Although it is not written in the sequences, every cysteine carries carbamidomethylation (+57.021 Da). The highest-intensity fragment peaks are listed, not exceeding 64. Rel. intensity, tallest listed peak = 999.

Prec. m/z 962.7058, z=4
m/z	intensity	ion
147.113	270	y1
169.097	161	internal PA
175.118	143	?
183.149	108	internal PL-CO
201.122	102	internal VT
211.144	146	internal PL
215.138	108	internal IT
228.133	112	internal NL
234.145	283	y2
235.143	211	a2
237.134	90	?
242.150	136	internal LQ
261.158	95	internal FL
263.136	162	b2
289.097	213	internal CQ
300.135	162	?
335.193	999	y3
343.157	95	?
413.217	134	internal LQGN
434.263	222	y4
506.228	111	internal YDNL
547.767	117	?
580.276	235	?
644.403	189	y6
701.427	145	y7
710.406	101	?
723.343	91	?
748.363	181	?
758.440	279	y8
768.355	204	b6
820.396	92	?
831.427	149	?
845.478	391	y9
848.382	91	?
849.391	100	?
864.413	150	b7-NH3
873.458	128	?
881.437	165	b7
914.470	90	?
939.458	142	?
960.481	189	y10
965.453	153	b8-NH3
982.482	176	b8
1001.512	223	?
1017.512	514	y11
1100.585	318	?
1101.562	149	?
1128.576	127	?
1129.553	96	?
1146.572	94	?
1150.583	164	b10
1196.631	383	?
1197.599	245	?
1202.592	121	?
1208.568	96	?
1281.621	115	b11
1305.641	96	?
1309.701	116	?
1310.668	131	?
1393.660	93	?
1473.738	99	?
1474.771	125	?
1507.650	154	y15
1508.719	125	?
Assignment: YVYDNLITPAMICAGFLQGNVDSCQGDSGGPLVTSK
P(correct): 90%
Chemical formula: C166H259N43O56S3; Calculated monoisotopic mass: 3846.7903 Da; Mass error: +1.0 ppm; Protein's organism: Homo sapiens

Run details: The specimen is from Homo sapiens. The study compares the proteome of whole ejaculate with the proteomes of seminal plasma and spermatozoa separated from the same ejaculate. The aim is to judge whether ejaculate can serve as a simple specimen for protein markers of male fertility. Semen came from three healthy normozoospermic fertile donors; each fraction was measured by label-free shotgun proteomics with technical replicate injections. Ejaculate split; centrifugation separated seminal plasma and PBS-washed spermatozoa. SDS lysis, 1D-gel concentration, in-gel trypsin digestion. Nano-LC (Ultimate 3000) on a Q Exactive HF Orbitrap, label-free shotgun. Experimental condition: material: whole ejaculate; clinical group: healthy normozoospermic fertile. The enzyme used for digestion was trypsin. Measurements were performed with Q Exactive HF as the instrument.